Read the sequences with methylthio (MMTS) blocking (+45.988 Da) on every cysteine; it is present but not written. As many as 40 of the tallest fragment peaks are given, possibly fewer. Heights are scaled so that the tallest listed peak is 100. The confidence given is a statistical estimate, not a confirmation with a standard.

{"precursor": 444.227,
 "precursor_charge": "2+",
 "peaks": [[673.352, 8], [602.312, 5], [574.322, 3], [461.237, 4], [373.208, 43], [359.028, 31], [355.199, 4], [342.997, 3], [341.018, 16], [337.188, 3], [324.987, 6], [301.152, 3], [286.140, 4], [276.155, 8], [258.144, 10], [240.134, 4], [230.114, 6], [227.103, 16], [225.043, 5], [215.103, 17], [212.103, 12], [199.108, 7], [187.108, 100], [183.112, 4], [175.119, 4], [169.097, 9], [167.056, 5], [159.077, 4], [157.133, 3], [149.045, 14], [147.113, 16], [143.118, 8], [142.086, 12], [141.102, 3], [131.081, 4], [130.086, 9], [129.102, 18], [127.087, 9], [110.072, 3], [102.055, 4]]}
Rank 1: DVASAAPEK
Certainty: firm
Could also be: -
Matched intensity: 70%
Protein: Polymerase delta-interacting protein 2 (POLDIP2, Q9Y2S7)
Taxon: Homo sapiens
Stretches of unproven order: D1-V2
What each peak is: 102.055 (imm(E)) | 129.102 (y1-18) | 130.086 (y1-17) | 131.081 (internal AS-28) | 141.102 (internal AP-28) | 147.113 (y1) | 159.077 (internal AS) | 169.097 (internal AP) | 187.108 (a2) | 199.108 (internal PE-28) | 212.103 (internal ASA-18) | 215.103 (b2) | 227.103 (internal PE) | 230.114 (internal ASA) | 240.134 (internal AAP) | 258.144 (y5^2+) | 276.155 (y2) | 286.140 (b3) | 301.152 (internal ASAA) | 355.199 (y3-18) | 373.208 (y3) | 602.312 (y6) | 673.352 (y7)

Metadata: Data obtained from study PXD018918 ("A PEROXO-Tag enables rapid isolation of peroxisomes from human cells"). organism=Homo sapiens. The study introduces a peroxisome-targeted 3XHA epitope tag (PEROXO-Tag) and an anti-HA immunoprecipitation workflow for rapid isolation of peroxisomes from HEK293T cells, characterised by proteomics. Sample conditions: strain: HEK293T; material: whole-cell lysate; extract: none (whole-cell digest); pool: Control-PEROXO and HA-PEROXO cells combined, high pH fractionated. Digestion was done with trypsin. These spectra were measured on Q Exactive HF-X.